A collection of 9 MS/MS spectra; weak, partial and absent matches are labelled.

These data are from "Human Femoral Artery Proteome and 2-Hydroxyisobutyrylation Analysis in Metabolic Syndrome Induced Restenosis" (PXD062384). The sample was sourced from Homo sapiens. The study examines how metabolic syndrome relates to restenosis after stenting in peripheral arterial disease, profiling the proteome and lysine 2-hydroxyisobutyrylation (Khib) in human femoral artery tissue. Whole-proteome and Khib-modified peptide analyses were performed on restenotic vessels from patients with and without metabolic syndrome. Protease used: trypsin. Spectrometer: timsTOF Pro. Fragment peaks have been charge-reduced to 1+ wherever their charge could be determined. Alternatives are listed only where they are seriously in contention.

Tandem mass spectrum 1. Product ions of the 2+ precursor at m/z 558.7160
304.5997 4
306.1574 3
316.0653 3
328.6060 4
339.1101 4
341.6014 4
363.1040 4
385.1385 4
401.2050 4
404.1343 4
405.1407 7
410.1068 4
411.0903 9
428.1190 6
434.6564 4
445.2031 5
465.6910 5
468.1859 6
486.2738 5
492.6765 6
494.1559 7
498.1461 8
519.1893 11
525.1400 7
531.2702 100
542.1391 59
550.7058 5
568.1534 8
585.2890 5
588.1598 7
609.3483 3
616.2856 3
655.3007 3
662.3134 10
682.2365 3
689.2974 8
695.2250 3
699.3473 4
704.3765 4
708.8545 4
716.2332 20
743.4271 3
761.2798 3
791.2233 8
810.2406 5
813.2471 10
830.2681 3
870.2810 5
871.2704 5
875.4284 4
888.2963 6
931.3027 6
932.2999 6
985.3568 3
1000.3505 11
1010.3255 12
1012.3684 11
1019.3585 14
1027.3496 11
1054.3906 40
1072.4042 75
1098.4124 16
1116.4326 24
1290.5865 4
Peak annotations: none made
Leading candidate: none found

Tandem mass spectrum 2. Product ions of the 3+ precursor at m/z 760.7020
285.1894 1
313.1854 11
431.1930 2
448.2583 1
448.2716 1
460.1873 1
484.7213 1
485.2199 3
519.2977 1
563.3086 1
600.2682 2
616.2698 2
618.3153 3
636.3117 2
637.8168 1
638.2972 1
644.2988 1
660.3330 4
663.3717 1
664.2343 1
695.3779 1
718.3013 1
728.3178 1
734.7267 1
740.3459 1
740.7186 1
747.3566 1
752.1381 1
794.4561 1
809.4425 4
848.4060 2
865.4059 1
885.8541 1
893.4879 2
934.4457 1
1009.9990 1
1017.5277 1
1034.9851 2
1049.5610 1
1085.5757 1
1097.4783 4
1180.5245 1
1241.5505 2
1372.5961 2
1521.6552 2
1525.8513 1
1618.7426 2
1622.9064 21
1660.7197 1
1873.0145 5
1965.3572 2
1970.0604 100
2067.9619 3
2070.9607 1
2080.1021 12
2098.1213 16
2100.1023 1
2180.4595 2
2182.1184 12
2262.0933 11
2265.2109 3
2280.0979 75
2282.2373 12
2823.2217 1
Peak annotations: y4 at 448.2716, y5 +D at 563.3086, y7 +FV at 809.4425, y15++ at 865.4059, y18 +SNH at 2067.9619, b6 at 718.3013, b8++ +LH at 484.7213, b9 +E at 1097.4783, b12 +TSS at 1372.5961, b14 +VF at 1618.7426, b10-H2O at 1180.5245, b12-H3PO4++ at 637.8168, precursor at 2280.0979
Leading candidate: LVSNHS[Phospho]LHETSSVFVDSLTK
Conf.: moderate, 70%
Competing matches: LVS[Phospho]NHSLHETSSVFVDSLTK (very low, 10%); none of these (very low, 20%)
Positional isomers that this scan does not fully resolve.

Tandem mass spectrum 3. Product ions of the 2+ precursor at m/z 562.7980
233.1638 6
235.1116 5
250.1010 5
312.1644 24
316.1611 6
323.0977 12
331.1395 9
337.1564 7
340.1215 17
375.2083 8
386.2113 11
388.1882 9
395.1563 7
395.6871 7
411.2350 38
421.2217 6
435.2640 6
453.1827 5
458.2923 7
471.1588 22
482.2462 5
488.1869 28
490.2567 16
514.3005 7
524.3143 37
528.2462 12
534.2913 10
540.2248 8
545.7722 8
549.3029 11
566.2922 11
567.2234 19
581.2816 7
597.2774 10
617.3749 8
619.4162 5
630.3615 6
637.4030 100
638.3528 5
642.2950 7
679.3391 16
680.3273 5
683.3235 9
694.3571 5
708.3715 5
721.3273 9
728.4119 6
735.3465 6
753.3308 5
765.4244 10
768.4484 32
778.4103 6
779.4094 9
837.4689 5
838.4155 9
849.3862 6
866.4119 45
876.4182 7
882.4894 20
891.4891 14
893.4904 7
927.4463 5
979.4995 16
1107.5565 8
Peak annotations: y3 +GVH at 312.1644, y4 +V at 411.2350, y5 +L at 524.3143, y6 +L at 637.4030, y7 +M at 768.4484, y8 +N at 882.4894, b5 at 488.1869, y9-NH3 at 979.4995, y9-NH3++ at 490.2567, b4-NH3 at 340.1215, b5-NH3 at 471.1588
Leading candidate: AGNNMLLVGVH
Conf.: very high, 99%
Competing matches: none close

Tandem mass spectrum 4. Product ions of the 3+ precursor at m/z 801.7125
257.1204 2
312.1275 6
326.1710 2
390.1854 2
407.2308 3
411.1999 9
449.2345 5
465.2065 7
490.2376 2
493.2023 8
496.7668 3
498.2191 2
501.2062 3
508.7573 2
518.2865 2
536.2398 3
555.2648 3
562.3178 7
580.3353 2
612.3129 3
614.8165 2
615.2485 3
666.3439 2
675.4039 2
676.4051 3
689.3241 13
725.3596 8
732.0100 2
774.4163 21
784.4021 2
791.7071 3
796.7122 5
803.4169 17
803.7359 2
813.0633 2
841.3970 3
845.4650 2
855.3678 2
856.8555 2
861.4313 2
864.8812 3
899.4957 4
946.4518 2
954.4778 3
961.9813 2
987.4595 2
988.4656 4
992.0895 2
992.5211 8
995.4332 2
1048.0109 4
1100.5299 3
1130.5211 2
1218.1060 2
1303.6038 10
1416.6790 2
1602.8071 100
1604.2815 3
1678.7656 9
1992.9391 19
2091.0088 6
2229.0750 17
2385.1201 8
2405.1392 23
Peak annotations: y5 at 449.2345, y6 +I at 562.3178, y7 +L at 675.4039, y9 +SH at 899.4957, y12 +C[Carbamidomethyl]ED at 1303.6038, y13 +L at 1416.6790, y15 +DF at 1678.7656, y17++ +NV at 946.4518, y18 +T at 1992.9391, y20 +HV at 2229.0750, b3 +SSH at 312.1275, b4 +V at 411.1999, b7 +TNV at 725.3596, b9 +DF at 987.4595, b10 +L at 1100.5299, b15++ at 864.8812, y18-NH3++ at 988.4656
Leading candidate: SSHVTNVDFLC[Carbamidomethyl]EDSHLISTGGK
Conf.: very high, 99%
Competing matches: none close

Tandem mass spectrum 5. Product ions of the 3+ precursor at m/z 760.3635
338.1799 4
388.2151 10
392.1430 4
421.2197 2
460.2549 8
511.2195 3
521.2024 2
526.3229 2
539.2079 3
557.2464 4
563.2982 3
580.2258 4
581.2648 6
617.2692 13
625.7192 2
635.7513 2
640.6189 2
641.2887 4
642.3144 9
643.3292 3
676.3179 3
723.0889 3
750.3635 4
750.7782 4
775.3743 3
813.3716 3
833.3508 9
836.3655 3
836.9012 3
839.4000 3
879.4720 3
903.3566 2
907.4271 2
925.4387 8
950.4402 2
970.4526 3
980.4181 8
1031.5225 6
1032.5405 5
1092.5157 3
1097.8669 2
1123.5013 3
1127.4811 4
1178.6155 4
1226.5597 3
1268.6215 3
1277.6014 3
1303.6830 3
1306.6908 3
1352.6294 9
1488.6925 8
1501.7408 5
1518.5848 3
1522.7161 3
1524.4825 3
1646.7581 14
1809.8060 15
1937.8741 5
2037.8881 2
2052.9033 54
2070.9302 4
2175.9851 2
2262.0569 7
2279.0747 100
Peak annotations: none made
Leading candidate: no confident match

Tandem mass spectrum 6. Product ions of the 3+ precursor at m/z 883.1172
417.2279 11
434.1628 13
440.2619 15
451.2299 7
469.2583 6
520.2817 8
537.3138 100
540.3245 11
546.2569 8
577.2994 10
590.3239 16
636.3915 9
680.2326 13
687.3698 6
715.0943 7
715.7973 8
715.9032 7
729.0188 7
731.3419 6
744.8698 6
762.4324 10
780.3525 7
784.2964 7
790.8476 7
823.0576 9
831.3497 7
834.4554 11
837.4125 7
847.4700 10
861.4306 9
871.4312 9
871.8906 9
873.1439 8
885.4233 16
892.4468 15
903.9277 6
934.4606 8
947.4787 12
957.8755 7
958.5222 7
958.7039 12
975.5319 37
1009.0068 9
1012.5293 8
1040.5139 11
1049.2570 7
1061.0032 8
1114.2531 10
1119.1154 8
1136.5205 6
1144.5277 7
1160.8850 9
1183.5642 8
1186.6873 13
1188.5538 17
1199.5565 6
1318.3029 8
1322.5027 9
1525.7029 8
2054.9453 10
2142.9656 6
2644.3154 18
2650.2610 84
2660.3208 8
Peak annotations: y4 at 440.2619, y6 +VP at 636.3915, y9 +NDF at 1012.5293, b6 at 537.3138, b10 at 847.4700, b12 +GA at 975.5319, y5-NH3 at 520.2817, y17-NH3++ at 892.4468, b7-H2O at 590.3239, b8-H2O at 687.3698
Leading candidate: AAPVPTAPAAGAPLMDFGNDFVPPAPR
Conf.: low, 60%
Competing matches: none of these (low, 40%)

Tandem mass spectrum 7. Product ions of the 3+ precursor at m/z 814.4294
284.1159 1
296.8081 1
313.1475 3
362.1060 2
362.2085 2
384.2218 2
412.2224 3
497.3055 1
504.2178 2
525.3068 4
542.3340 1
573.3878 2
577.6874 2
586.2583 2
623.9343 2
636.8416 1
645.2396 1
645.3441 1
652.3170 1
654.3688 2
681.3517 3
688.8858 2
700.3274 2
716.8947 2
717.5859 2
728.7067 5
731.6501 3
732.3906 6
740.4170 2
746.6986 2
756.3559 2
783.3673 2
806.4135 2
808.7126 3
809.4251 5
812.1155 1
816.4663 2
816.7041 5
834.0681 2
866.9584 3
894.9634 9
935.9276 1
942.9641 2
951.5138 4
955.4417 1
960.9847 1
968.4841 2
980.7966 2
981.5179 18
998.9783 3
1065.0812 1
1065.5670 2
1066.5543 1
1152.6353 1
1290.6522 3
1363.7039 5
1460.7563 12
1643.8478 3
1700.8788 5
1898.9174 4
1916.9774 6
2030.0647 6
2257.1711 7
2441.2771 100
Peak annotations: y6 at 740.4170, y9 +PSG at 981.5179, y17++ at 894.9634, y18 +Q at 1916.9774, y19 +L at 2030.0647, y20++ +V at 1065.0812, y21 +Q at 2257.1711, b3 +PSQ at 313.1475, b4 +V at 412.2224, b5 +L at 525.3068, b10 at 1066.5543, b12 +SH at 1290.6522, b13++ +A at 681.3517, b14 +V at 1460.7563, a4 at 384.2218, a5 at 497.3055, precursor at 2441.2771, int(FTL) at 362.2085
Leading candidate: PSQVLQGVWASHAVPSGFGFTLR
Conf.: high, 90%
Competing matches: none close

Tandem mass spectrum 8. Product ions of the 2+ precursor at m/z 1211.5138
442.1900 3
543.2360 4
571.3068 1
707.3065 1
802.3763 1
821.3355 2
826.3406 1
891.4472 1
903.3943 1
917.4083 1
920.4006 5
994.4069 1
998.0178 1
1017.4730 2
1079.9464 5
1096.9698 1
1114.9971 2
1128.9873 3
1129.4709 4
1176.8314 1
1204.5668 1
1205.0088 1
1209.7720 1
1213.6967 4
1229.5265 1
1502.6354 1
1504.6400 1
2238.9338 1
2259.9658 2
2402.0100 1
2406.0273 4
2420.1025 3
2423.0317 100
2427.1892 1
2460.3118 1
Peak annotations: y7 at 802.3763, y8 +D at 917.4083, y12 at 1502.6354, b4 at 442.1900, b5 +T at 543.2360, b7 +YD at 821.3355, b8 +V at 920.4006, b19++ at 1128.9873, b19-H2O at 2238.9338
Leading candidate: SPQETYDVYC[Carbamidomethyl]YVDHLDGDVF
Conf.: high, 90%
Competing matches: none close

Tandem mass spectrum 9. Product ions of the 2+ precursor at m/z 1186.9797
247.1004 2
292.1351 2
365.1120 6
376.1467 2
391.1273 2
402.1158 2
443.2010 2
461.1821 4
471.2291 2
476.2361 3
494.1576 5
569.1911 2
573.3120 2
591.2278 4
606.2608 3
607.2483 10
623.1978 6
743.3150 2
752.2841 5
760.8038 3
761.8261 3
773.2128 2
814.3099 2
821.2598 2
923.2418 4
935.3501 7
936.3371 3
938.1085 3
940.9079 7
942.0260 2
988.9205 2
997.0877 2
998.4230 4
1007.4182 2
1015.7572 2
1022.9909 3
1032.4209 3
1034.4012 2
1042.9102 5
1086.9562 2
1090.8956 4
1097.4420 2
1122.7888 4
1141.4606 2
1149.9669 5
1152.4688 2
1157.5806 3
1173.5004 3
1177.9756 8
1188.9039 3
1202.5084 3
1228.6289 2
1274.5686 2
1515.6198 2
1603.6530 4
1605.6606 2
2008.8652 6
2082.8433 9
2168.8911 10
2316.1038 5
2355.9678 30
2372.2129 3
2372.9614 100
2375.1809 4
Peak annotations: y3 +C[Carbamidomethyl]EG at 365.1120, y4 +E at 494.1576, y5 +E at 623.1978, y8 +PSQ at 935.3501, y13 at 1603.6530, b4 at 607.2483, b8 at 1173.5004, b15 at 2008.8652, b16 +C[Carbamidomethyl] at 2168.8911, y7-NH3 at 821.2598, y16-H2O++ at 1032.4209, b3-NH3 at 461.1821, b12-NH3 at 1605.6606, precursor-H2O++ at 1177.9756, precursor at 2372.9614
Leading candidate: QYWEYQFQHQPSQEEC[Carbamidomethyl]EG
Conf.: high, 90%
Competing matches: none close